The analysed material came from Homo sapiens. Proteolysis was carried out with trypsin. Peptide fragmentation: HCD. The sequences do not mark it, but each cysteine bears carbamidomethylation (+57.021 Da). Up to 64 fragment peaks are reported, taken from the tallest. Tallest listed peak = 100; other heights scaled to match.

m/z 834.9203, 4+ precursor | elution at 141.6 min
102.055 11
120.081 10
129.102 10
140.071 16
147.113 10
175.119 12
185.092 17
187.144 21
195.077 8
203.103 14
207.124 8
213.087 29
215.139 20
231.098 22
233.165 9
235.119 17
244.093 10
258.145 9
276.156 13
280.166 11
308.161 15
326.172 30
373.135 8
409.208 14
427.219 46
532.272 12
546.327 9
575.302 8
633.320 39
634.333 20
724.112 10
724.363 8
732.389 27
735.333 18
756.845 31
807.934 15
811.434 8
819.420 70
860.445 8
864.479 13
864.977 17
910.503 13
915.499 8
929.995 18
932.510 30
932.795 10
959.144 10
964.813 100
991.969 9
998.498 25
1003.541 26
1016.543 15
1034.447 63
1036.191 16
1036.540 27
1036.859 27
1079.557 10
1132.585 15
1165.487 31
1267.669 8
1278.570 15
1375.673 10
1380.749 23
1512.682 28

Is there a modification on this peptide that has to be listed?
Yes. Modification list: deamidation on N23.

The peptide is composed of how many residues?
Residue count: 29.

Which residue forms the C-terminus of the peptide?
K, lysine.

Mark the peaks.
y1 +K (147.113); y2 +E (276.156); y3^2+ +E (203.103); y5 +GL (575.302); y6 +C (735.333); y9 +PSN[+0.9840] (1034.447); y10 +M (1165.487); y11 +L (1278.570); y13 +PH (1512.682); y13^2+ (756.845); y17^2+ (991.969); y22^3+ (860.445); y25^3+ +PSE (964.813); y26^3+ +T (998.498); y27^3+ +L (1036.191); b2 +ET (231.098); y1-H2O (129.102); y2-H2O (258.145); b2-H2O (213.087); b3-H2O (326.172); b4-H2O (427.219); a1 (102.055); int(PS) (185.092); int(TL-CO) (187.144); int(PH-CO) (207.124); int(TL) (215.139); int(PH) (235.119)

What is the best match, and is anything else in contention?
ETLTPSELRDLVTQQLPHLMPSN[+0.9840]CGLEEK
Match confidence: 99%

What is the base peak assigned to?
m/z 964.813 is labelled y25^3+, which refers to the last 25 residues (PSELRDLVTQQLPHLMPSNCGLEEK), charge 3+.